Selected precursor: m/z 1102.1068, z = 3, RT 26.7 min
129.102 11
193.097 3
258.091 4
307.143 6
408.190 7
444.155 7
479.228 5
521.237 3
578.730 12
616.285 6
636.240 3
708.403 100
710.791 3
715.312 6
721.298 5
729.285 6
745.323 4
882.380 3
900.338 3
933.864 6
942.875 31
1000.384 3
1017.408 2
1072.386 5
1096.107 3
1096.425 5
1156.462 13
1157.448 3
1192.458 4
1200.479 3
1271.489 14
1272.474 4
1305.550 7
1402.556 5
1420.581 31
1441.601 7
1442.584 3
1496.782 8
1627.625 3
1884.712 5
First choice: GYKGDGHSC[Carbamidomethyl]TEIDPC[Carbamidomethyl]ADGLN[Deamidated]GGC[Carbamidomethyl]HEHATC[Carbamidomethyl]K
Est. probability: 0.90
Modified residues: carbamidomethylation on C9, carbamidomethylation on C15, deamidation on N20, carbamidomethylation on C23 and carbamidomethylation on C29
Precursor error: -2.7 ppm
Backbone bonds with an ion: 14 of 29
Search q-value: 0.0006
Protein: Stabilin-2 (STAB2, Q8WWQ8)
Position in protein: 2113-2142
Peak labels:
129.102 y1-H2O
193.097 a2
258.091 internal PC[Carbamidomethyl]
307.143 y2
408.190 y3
444.155 internal DPC[Carbamidomethyl]A
479.228 y4
521.237 b5
578.730 y10++
616.285 y5
636.240 y11++
710.791 b13++
715.312 b7
721.298 y13++
745.323 y6
882.380 y7
933.864 y17-H2O++
942.875 y17++
1000.384 y18++
1017.408 b19++
1096.107 p-H2O+++
1096.425 p-NH3+++
1156.462 y10
1192.458 b11
1271.489 y11
1305.550 b12
1402.556 b13-H2O
1420.581 b13
1441.601 y13
1884.712 y17

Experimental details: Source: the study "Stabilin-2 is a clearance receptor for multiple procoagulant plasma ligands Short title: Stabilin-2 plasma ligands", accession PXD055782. The analysed material came from Homo sapiens. Streptavidin bead pull-down of biotinylated proteins, on-bead DTT reduction, chloroacetamide alkylation, trypsin digestion, C18 desalting; nano-LC on 50 cm PepMap C18, 180 min gradient, Q Exactive HF data-dependent MS/MS. Sample conditions: material: cultured cells incubated with human plasma; treatment: human plasma and biotin (TurboID proximity labeling); extract: streptavidin pull-down of biotinylated proteins. The digest was prepared with trypsin. MS2 fragmentation method: HCD.